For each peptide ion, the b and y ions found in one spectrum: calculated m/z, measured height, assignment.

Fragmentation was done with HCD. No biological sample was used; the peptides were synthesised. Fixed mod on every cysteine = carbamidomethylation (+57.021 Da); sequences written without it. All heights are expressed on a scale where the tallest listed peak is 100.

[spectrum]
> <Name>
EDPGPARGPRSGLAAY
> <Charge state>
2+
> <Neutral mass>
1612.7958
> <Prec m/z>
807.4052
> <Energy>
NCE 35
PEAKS
685.370;100 (y14 2+)
891.468;2 (y9)
182.081;2 (y1)
253.118;1 (y2)
636.844;1 (y13 2+)
608.333;1 (y12 2+)
834.447;1 (y8)
559.807;1 (y11 2+)
716.868;1 (b15 2+)
742.884;1 (y15 2+)
524.288;1 (y10 2+)
245.077;1 (b2)
494.261;1 (y5)
324.155;1 (y3)
517.262;1 (b10 2+)
681.350;1 (b14 2+)
589.289;1 (b12 2+)
560.778;1 (b11 2+)
399.151;1 (b4)

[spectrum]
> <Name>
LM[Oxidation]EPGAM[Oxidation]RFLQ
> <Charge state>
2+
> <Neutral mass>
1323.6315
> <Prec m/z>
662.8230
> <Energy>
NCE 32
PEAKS
935.477;100 (y8)
261.127;56 (b2)
468.242;48 (y8 2+)
1064.519;32 (y9)
390.169;31 (b3)
147.076;22 (y1)
838.424;13 (y7)
563.330;6 (y4)
710.365;6 (y5)
260.160;5 (y2)
533.246;4 (b9 2+)
781.403;4 (y6)
1178.570;3 (b10)
606.281;2 (y10 2+)
615.281;1 (b6)
532.763;1 (y9 2+)
1211.555;1 (y10)

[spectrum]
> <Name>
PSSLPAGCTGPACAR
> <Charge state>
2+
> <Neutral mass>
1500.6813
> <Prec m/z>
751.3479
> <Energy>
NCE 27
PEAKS
1117.488;100 (y11)
559.247;32 (y11 2+)
272.124;16 (b3)
385.208;16 (b4)
949.398;10 (y9)
1020.435;6 (y10)
615.790;6 (y12 2+)
1317.604;4 (y13)
631.298;4 (y6)
732.346;4 (y7)
892.376;4 (y8)
185.092;4 (b2)
574.277;3 (y5)
1230.572;3 (y12)
1404.636;3 (y14)
553.298;2 (b6)
482.261;1 (b5)
406.187;1 (y3)
246.156;1 (y2)
770.350;1 (b8)
702.822;1 (y14 2+)
659.306;1 (y13 2+)
871.398;1 (b9)
610.320;1 (b7)
175.119;1 (y1)
928.419;1 (b10)
1327.577;1 (b14)
1096.509;1 (b12)
1256.540;1 (b13)
477.224;1 (y4)

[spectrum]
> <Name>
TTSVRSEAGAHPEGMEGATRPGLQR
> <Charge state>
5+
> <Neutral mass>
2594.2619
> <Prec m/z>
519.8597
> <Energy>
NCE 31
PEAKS
749.875;100 (y14 2+)
500.253;72 (y14 3+)
636.828;47 (y12 2+)
701.349;26 (y13 2+)
478.275;22 (y9 2+)
203.103;18 (b2)
570.336;13 (y5)
542.797;11 (y10 2+)
545.939;9 (y15 3+)
612.304;8 (y18 3+)
684.329;5 (y20 3+)
960.474;5 (b10)
175.119;4 (y1)
608.317;4 (y11 2+)
690.829;3 (b14 2+)
414.246;3 (y7 2+)
708.336;3 (b21 3+)
588.625;2 (y17 3+)
756.349;2 (b15 2+)
736.363;2 (y21 3+)
761.379;2 (b7)

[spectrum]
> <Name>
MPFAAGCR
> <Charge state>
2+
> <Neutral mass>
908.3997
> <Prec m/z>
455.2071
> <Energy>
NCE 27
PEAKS
389.687;100 (y7 2+)
681.314;67 (y6)
534.245;54 (y5)
778.366;51 (y7)
463.208;30 (y4)
376.169;14 (b3)
392.171;11 (y3)
229.101;7 (b2)
447.206;5 (b4)
341.160;4 (y6 2+)
175.119;2 (y1)
518.243;1 (b5)
335.150;1 (y2)
267.626;1 (y5 2+)

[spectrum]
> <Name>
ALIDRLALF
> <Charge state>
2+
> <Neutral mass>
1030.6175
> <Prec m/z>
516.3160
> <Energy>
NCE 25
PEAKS
847.504;100 (y7)
753.462;82 (b7)
866.546;66 (b8)
166.086;46 (y1)
734.420;38 (y6)
279.170;37 (y2)
185.128;35 (b2)
682.425;18 (b6)
424.255;12 (y7 2+)
377.235;11 (b7 2+)
569.341;8 (b5)
433.777;5 (b8 2+)
619.393;4 (y5)
298.213;4 (b3)
480.797;3 (y8 2+)
341.716;2 (b6 2+)
960.588;2 (y8)
350.207;1 (y3)
413.239;1 (b4)
463.292;1 (y4)

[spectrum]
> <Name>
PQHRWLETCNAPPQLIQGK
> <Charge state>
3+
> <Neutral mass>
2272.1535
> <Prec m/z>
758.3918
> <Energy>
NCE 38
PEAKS
880.525;100 (y8)
226.119;69 (b2)
783.472;46 (y7)
440.766;38 (y8 2+)
204.134;29 (y2)
661.807;27 (b10 2+)
697.325;26 (b11 2+)
332.193;25 (y3)
947.485;24 (b7)
147.113;22 (y1)
445.277;18 (y4)
474.246;16 (b7 2+)
818.442;16 (b6)
604.785;15 (b9 2+)
392.240;14 (y7 2+)
519.279;13 (b4)
524.770;13 (b8 2+)
558.361;8 (y5)
1393.643;8 (b11)
705.358;8 (b5)
794.378;7 (b13 2+)
858.407;6 (b14 2+)
409.725;6 (b6 2+)

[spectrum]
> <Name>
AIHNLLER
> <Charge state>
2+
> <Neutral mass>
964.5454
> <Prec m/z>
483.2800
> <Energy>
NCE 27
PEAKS
391.219;100 (y6 2+)
644.373;30 (y5)
781.432;19 (y6)
322.187;11 (b3)
530.330;8 (y4)
175.119;7 (y1)
447.761;7 (y7 2+)
417.246;5 (y3)
185.128;3 (b2)
436.230;3 (b4)
549.314;2 (b5)
791.441;2 (b7)
662.398;1 (b6)

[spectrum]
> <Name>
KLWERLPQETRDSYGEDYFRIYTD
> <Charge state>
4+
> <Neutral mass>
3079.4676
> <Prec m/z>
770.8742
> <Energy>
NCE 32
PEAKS
947.103;100 (y22 3+)
984.798;64 (y23 3+)
235.092;35 (y2)
134.045;26 (y1)
977.473;21 (y7)
814.409;19 (y6)
857.419;16 (b20 3+)
1052.508;14 (b17 2+)
885.077;14 (y21 3+)
242.186;13 (b2)
949.468;11 (b22 3+)
667.341;10 (y5)
842.063;10 (y20 3+)
702.008;9 (b17 3+)
1127.998;7 (y18 2+)
1092.500;7 (y8)
930.474;6 (b15 2+)
895.114;5 (b21 3+)
357.208;4 (b5 2+)
398.156;4 (y3)
663.666;4 (b16 3+)
756.362;3 (b18 3+)
1015.442;3 (y16 2+)
428.266;3 (b3)
1278.564;3 (y10)
994.995;3 (b16 2+)
590.827;2 (b9 2+)
518.279;2 (b12 3+)
547.290;2 (b13 3+)